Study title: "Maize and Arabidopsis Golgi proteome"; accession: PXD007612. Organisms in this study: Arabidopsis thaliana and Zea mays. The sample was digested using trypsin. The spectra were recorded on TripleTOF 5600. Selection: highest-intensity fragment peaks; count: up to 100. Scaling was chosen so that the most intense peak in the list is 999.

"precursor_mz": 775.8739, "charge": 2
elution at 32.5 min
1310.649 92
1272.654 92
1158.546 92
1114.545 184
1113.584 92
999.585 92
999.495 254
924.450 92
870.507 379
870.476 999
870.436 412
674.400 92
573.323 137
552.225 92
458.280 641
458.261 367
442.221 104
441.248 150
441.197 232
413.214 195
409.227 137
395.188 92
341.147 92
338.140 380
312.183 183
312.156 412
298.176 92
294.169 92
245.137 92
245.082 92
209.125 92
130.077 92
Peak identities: 458.280: y4 | 573.323: y5 +D | 870.476: y8 +PVT | 999.495: y9 +E | 1114.545: y10 +D | 1310.649: y12 +PV | 338.140: b3 +[Gln->pyro-Glu]-QEP | 552.225: b5 +VD | 441.248: y4-NH3 | 245.082: int DE | 298.176: int PVT | 312.156: int PVD | 441.197: int EPVD
Peptide: [Gln->pyro-Glu]-QEPVDEPVTDPVSR [90%]
Modified residues: cyclisation to pyroglutamate on the N-terminus; Molecular formula: C66H103N17O26; Theoretical neutral mass: 1549.7260 Da; Backbone bonds with an ion: 7 of 13; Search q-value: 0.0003; Observed mass: 1549.733 Da; Order not shown by the fragments: Q1-E2, P7-T9, P11-R14